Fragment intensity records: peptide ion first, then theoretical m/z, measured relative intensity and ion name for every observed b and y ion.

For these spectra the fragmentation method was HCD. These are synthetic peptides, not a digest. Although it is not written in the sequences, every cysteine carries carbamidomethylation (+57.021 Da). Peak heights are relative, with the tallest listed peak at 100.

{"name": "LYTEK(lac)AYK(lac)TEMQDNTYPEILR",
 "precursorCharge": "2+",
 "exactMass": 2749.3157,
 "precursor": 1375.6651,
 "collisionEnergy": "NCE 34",
 "Mz": [175.119, 277.155, 288.203, 378.202, 401.287, 530.330, 627.382, 707.361, 778.398, 790.446, 891.493, 1005.536, 1120.563, 1248.622, 1379.662, 1508.705, 1609.753, 1809.869, 1972.932],
 "RelativeIntensity": [29, 19, 12, 12, 18, 5, 100, 7, 9, 28, 10, 40, 21, 20, 29, 29, 48, 14, 14],
 "label": ["y1", "b2", "y2", "b3", "y3", "y4", "y5", "b5", "b6", "y6", "y7", "y8", "y9", "y10", "y11", "y12", "y13", "y14", "y15"]}

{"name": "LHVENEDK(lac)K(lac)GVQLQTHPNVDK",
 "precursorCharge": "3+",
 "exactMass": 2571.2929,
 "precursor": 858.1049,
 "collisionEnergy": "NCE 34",
 "Mz": [147.113, 251.150, 262.140, 350.219, 361.208, 475.251, 479.261, 572.304, 590.309, 593.304, 647.817, 697.352, 709.363, 722.347, 761.381, 768.412, 810.410, 837.374, 938.469, 1037.490, 1047.527, 1051.553, 1106.553, 1161.582, 1179.612, 1237.606, 1278.680, 1294.627, 1335.702, 1393.696, 1535.818],
 "RelativeIntensity": [16, 91, 14, 32, 7, 8, 8, 100, 7, 7, 4, 4, 15, 9, 6, 5, 29, 17, 16, 38, 6, 32, 6, 13, 27, 18, 7, 26, 43, 14, 9],
 "label": ["y1", "b2", "y2", "b3", "y3", "y4", "b4", "y5", "y10^2+", "b5", "b10^2+", "b11^2+", "y6", "b6", "b12^2+", "y13^2+", "y7", "b7", "y8", "b8", "y17^2+", "y9", "b18^2+", "y19^2+", "y10", "b9", "y11", "b10", "y12", "b11", "y13"]}

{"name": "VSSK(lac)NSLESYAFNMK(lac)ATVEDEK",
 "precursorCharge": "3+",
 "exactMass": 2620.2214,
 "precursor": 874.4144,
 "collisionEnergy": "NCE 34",
 "Mz": [147.113, 187.108, 276.155, 391.182, 474.256, 496.251, 502.748, 520.225, 561.771, 588.299, 619.293, 675.331, 720.341, 788.415, 791.378, 917.457, 991.494, 1004.490, 1122.535, 1167.553, 1236.578, 1238.590, 1383.646, 1385.658],
 "RelativeIntensity": [26, 9, 50, 37, 12, 8, 8, 61, 10, 9, 39, 12, 75, 13, 100, 13, 77, 15, 50, 7, 38, 23, 26, 13],
 "label": ["y1", "b2", "y2", "y3", "b4", "y8^2+", "b9^2+", "y4", "y9^2+", "b5", "y5", "b6", "y6", "b7", "y7", "b8", "y8", "b9", "y9", "b10", "y10", "b11", "y11", "b12"]}

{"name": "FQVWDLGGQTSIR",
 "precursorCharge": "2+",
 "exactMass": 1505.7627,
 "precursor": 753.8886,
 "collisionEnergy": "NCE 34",
 "Mz": [175.119, 276.134, 288.203, 375.203, 375.235, 476.283, 561.282, 604.341, 661.363, 676.309, 718.384, 831.468, 946.495, 1132.575, 1231.643],
 "RelativeIntensity": [15, 100, 5, 17, 5, 4, 3, 2, 9, 2, 52, 60, 57, 89, 63],
 "label": ["y1", "b2", "y2", "b3", "y3", "y4", "b4", "y5", "y6", "b5", "y7", "y8", "y9", "y10", "y11"]}

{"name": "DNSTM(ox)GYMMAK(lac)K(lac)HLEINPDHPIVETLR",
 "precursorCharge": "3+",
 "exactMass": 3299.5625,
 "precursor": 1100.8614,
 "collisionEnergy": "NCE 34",
 "Mz": [175.119, 230.077, 288.203, 317.109, 389.251, 418.157, 482.782, 518.293, 588.822, 617.362, 645.844, 730.446, 823.449, 827.499, 891.979, 964.557, 992.037, 1079.584, 1092.095, 1127.613, 1176.637, 1193.133, 1258.654, 1290.680, 1368.696, 1403.764, 1532.807, 1645.891, 1782.950],
 "RelativeIntensity": [27, 32, 17, 13, 17, 5, 10, 12, 14, 13, 6, 7, 6, 100, 15, 94, 12, 14, 11, 15, 50, 11, 18, 34, 11, 21, 18, 11, 10],
 "label": ["y1", "b2", "y2", "b3", "y3", "b4", "y8^2+", "y4", "y10^2+", "y5", "y11^2+", "y6", "y14^2+", "y7", "y15^2+", "y8", "y16^2+", "y9", "y17^2+", "y18^2+", "y10", "y19^2+", "y20^2+", "y11", "y22^2+", "y12", "y13", "y14", "y15"]}

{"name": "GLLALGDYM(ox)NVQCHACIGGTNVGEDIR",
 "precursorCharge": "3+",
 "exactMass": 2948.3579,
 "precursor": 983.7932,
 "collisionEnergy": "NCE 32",
 "Mz": [171.113, 175.119, 284.197, 288.203, 355.234, 403.230, 468.318, 525.340, 532.273, 589.294, 640.366, 645.809, 688.362, 802.405, 903.453, 960.474, 1000.457, 1017.496, 1023.963, 1130.580, 1131.509, 1163.577, 1181.043, 1213.020, 1291.635, 1331.588, 1333.591, 1446.676, 2046.919],
 "RelativeIntensity": [25, 19, 100, 76, 66, 4, 3, 1, 3, 14, 2, 1, 5, 3, 2, 3, 1, 21, 1, 7, 15, 1, 7, 19, 19, 1, 2, 3, 1],
 "label": ["b2", "y1", "b3", "y2", "b4", "y3", "b5", "b6", "y4", "y5", "b7", "y12^2+", "y6", "y7", "y8", "y9", "y18^2+", "y10", "b19^2+", "y11", "b21^2+", "b11", "b22^2+", "y21^2+", "b12", "b25^2+", "y24^2+", "y26^2+", "b19"]}

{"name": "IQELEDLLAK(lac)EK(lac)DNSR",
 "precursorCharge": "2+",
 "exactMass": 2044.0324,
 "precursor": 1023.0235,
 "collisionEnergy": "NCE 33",
 "Mz": [175.119, 242.150, 262.151, 371.193, 376.194, 484.277, 491.221, 691.337, 728.346, 781.389, 820.380, 841.430, 954.514, 1020.496, 1091.533, 1204.617, 1317.701, 1432.728, 1561.770, 1674.854, 1803.897],
 "RelativeIntensity": [18, 50, 8, 55, 40, 7, 18, 27, 11, 2, 37, 5, 4, 58, 100, 71, 26, 32, 30, 13, 14],
 "label": ["y1", "b2", "y2", "b3", "y3", "b4", "y4", "y5", "b6", "y12^2+", "y6", "b7", "b8", "y7", "y8", "y9", "y10", "y11", "y12", "y13", "y14"]}

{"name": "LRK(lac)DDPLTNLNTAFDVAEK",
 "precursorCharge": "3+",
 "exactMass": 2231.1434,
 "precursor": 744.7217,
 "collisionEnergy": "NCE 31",
 "Mz": [147.113, 276.155, 281.148, 347.193, 390.200, 446.261, 455.753, 506.277, 554.288, 563.299, 585.336, 611.309, 619.841, 700.362, 708.356, 727.386, 779.393, 836.439, 880.441, 893.952, 910.499, 994.484, 1011.547, 1043.526, 1107.568, 1125.590, 1238.674, 1322.659, 1524.802],
 "RelativeIntensity": [82, 15, 1, 100, 1, 34, 10, 7, 9, 16, 4, 12, 23, 35, 14, 4, 30, 2, 39, 1, 22, 27, 14, 6, 12, 26, 6, 2, 1],
 "label": ["y1", "y2", "y5^2+", "y3", "y7^2+", "y4", "b7^2+", "b8^2+", "y10^2+", "b9^2+", "b4", "y11^2+", "b10^2+", "b5", "y6", "b12^2+", "y7", "b14^2+", "y8", "b15^2+", "b7", "y9", "b8", "b18^2+", "y10", "b9", "b10", "y12", "b13"]}

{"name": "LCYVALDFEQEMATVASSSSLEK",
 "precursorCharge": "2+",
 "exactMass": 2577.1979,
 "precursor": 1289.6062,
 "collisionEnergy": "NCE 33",
 "Mz": [147.113, 274.122, 276.155, 389.239, 437.185, 476.271, 563.304, 650.336, 720.375, 737.368, 808.405],
 "RelativeIntensity": [61, 36, 29, 30, 49, 39, 41, 55, 23, 100, 90],
 "label": ["y1", "b2", "y2", "y3", "b3", "y4", "y5", "y6", "b6", "y7", "y8"]}

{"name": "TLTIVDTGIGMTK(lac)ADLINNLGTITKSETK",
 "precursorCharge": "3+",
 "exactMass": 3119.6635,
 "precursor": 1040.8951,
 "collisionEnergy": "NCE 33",
 "Mz": [147.113, 215.139, 248.160, 316.187, 429.271, 528.339, 592.330, 643.366, 702.376, 744.414, 801.435, 859.470, 914.519, 959.528, 971.541, 1203.629, 1297.173, 1372.741, 1589.809],
 "RelativeIntensity": [23, 100, 9, 85, 45, 32, 77, 15, 10, 16, 22, 16, 22, 8, 10, 6, 6, 13, 5],
 "label": ["y1", "b2", "y2", "b3", "b4", "b5", "y5", "b6", "b13^2+", "b7", "b8", "y16^2+", "b9", "y17^2+", "b10", "b12", "y24^2+", "b26^2+", "b15"]}